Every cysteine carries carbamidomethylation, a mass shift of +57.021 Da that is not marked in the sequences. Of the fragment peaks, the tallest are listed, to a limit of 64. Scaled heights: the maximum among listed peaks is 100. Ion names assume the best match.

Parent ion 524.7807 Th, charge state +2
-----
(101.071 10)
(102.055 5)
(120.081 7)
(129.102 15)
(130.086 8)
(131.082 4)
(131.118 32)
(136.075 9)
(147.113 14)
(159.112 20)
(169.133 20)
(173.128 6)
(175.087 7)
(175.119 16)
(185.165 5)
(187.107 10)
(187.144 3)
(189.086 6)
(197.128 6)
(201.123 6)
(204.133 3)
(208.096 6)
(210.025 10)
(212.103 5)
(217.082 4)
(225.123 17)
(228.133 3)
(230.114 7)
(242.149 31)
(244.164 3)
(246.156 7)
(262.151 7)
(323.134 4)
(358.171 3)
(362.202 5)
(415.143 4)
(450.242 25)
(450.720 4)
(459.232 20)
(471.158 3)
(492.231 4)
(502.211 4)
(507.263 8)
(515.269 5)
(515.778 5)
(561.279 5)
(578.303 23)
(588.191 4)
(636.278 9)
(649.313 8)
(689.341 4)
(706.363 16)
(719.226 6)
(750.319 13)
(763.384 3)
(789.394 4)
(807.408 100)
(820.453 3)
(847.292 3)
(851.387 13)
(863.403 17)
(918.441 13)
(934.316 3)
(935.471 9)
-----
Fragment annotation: 175.119 y1, 246.156 y2, 450.242 y4, 578.303 y5, 706.363 y6, 807.408 y7, 935.471 y8, 242.149 b2, 561.279 y5-NH3, 689.341 y6-NH3, 789.394 y7-H2O, 918.441 y8-NH3, 459.232 y8-H2O 2+, 225.123 b2-NH3, 515.778 parent-H2O 2+, 212.103 int(QT-H2O), 230.114 int(QT), 358.171 int(QTQ), 101.071 imm Q, 120.081 imm F
Candidate: IQTQQGFAR
Confidence: near certain
Elemental formula: C45H73N15O14
Monoisotopic mass: 1047.5461 Da
Matched intensity: 49%
Cleavages seen: 7 of 8
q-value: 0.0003
Residues whose order the peaks leave open: G6-F7

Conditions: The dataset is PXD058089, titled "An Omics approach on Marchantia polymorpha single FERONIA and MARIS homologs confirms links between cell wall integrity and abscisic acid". Source organism: Marchantia polymorpha. Conditions of this sample: run type: fraction series; material: thallus with rhizoids; pooled conditions: Tak-1, Tak-2, Mpfer-1, Mpmri-1; extract: strong cation exchange fractionation; fraction: SCX fraction 5. The digest was prepared with trypsin. Acquisition: HCD on Q Exactive Plus.